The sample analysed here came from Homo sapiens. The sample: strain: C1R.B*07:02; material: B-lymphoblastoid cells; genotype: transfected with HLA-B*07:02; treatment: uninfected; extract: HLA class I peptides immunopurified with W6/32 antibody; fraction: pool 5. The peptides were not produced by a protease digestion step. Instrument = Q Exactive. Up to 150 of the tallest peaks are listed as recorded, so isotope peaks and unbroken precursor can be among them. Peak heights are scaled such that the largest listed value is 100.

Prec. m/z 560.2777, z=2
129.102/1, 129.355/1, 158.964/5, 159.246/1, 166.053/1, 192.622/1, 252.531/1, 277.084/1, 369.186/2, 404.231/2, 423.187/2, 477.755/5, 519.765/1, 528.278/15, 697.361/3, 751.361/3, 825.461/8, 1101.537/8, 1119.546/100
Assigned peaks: 166.05 is y1 +M(+15.99), 423.19 is y3 +KE, 751.36 is y6 +AEK, 369.19 is b3 +RPD, 697.36 is b6 +AEK, 825.46 is b7 +K, 477.76 is b8²⁺ +E, 277.08 is y2-H2O, 404.23 is b7-H2O²⁺, 528.28 is prec-CH4SO²⁺, 1119.55 is prec
First choice: RPDAEKKEM(+15.99)
Reliability: near certain, 99%
Modified residues: oxidation on M9; Molecular formula: C45H78N14O17S; Monoisotopic mass: 1118.5390 Da; Intensity explained: 88%; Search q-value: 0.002; Protein: Actin-related protein 2/3 complex subunit 2 (ARPC2, O15144); Species: Homo sapiens; Observed mass: 1118.541 Da; Order taken from the database: R1-D3, A4-K6